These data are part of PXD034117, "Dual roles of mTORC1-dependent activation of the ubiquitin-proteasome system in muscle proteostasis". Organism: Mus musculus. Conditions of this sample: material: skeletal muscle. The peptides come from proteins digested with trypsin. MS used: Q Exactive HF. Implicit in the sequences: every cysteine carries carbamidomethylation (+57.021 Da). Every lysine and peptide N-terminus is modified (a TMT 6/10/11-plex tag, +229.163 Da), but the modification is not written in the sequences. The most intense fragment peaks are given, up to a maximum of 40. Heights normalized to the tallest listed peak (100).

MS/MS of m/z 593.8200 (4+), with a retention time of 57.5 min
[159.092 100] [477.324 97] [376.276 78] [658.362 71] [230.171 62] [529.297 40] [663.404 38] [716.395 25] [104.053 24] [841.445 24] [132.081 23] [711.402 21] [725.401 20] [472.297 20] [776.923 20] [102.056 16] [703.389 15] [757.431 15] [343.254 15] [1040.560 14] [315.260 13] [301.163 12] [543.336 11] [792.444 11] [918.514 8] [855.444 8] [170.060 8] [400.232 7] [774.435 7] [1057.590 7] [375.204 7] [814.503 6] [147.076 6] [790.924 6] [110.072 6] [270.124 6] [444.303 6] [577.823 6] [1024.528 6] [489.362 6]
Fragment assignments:
376.276 y1
477.324 y2
663.404 y3
792.444 y4
1024.528 y6
343.254 b1
472.297 b2
543.336 b3
658.362 b4
757.431 b5
1057.590 b8
529.297 b8^2+
577.823 b9^2+
725.401 b12^2+
790.924 b13^2+
855.444 b14^2+
774.435 y4-H2O
1040.560 b8-NH3
716.395 b12-H2O^2+
315.260 a1
444.303 a2
301.163 internal-SGR
400.232 internal-VSGR
102.056 immonium E
104.053 immonium M
159.092 immonium W
230.171 intact tag
Candidates, best first:
#1 LEADVSGRPPPTMEWTK - 90%
PTMs: only the fixed ones
Elemental formula: C100[13C]8H172N24[15N]2O31S
Precursor mass error: -4.3 ppm
Cleavages seen: 13 of 16
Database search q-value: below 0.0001
Organism: Mus musculus
Order not shown by the fragments: S6-R8